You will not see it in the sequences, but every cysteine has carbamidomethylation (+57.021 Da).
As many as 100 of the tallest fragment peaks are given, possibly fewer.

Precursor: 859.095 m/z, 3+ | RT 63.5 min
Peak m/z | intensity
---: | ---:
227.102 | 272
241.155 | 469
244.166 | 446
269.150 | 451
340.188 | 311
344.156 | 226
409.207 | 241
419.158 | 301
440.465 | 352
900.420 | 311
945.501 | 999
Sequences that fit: {"[Delta:H(2)C(2)]-ELAAEM[Oxidation]AAAFLNENLPESIFGAPK": 0.40, "something unlisted": 0.60}
Observed mass: 2574.263 Da
Peak identities: 945.501 is y(9) | 241.155 is a(2) | 269.150 is b(2) | 244.166 is y(2) | 900.420 is b(9) | 340.188 is b(3) | 419.158 is internal-AAEM[Oxidation] | 227.102 is internal-PE

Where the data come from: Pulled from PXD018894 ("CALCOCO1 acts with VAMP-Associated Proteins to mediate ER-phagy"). This one is from Homo sapiens. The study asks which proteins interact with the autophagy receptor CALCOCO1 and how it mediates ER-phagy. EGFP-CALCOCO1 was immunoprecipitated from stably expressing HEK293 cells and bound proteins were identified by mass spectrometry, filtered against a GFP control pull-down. Experimental condition: strain: Flp-In T-REx HEK293; material: cell lysate; genotype: stable expression of EGFP-CALCOCO1; treatment: bait: EGFP-CALCOCO1; extract: GFP immunoprecipitate. The protease used was trypsin. MS instrument: Q Exactive | fragmentation: HCD.